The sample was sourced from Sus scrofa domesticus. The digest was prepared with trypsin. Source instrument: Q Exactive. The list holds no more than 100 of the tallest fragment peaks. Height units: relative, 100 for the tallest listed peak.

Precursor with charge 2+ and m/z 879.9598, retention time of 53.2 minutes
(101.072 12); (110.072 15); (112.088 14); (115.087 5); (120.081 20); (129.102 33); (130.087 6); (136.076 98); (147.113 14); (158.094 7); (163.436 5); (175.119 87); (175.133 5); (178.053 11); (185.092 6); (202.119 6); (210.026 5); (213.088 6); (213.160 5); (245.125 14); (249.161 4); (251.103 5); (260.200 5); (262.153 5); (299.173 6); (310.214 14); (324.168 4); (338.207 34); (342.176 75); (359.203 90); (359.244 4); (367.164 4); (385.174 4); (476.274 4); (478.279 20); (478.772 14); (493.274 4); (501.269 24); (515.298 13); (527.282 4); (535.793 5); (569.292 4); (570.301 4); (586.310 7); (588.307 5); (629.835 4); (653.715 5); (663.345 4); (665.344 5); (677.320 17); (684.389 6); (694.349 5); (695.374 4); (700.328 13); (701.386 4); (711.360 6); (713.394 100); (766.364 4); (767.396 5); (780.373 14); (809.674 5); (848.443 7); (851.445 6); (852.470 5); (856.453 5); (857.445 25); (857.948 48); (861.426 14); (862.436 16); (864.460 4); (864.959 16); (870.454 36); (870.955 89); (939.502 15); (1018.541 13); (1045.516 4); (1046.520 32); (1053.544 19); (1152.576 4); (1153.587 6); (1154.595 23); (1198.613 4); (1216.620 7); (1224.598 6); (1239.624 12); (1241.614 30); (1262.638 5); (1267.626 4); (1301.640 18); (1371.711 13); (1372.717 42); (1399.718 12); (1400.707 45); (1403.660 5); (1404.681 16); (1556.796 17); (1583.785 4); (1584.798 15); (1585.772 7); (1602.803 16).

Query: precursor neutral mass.
1757.905 Da, obtained as 2 × (m/z − 1.00728).

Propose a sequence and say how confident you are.
(-17.03)-QLIYSTNSRPTGVPSR (very high)

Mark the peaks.
101.072: imm. Q
112.088: imm. R-NH3
136.076: imm. Y
158.094: y1-NH3+
175.119: y1+
185.092: int PS
245.125: y2-NH3+
251.103: int YS
262.153: y2+
310.214: a3+
338.207: b3+
342.176: y3-NH3+
359.203: y3+
478.772: y9++
501.269: b4+
515.298: y5+
527.282: y10-NH3++
535.793: y10++
570.301: b5-H2O+
586.310: y11++
588.307: b5+
629.835: y12++
695.374: y7-H2O+
711.360: y13++
713.394: y7+
852.470: y8-NH3+
870.955: prec-H2O++
939.502: y9-NH3+
1046.520: b9+
1053.544: y10-NH3+
1153.587: y11-H2O+
1154.595: y11-NH3+
1241.614: y12-NH3+
1301.640: b12+
1372.717: a13+
1400.707: b13+
1404.681: y13-NH3+
1584.798: b15+

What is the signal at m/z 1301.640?
Ion b12+ is the peak at m/z 1301.640: the first 12 residues (QLIYSTNSRPTG), charge 1+.

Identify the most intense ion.
Ion y7+ is the peak at m/z 713.394: the last 7 residues (PTGVPSR), charge 1+.

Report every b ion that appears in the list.
b3, b4, b5, b9, b12, b13 and b15.

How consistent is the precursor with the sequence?
Calculation gives m/z 879.9603, hence an error of -0.6 ppm.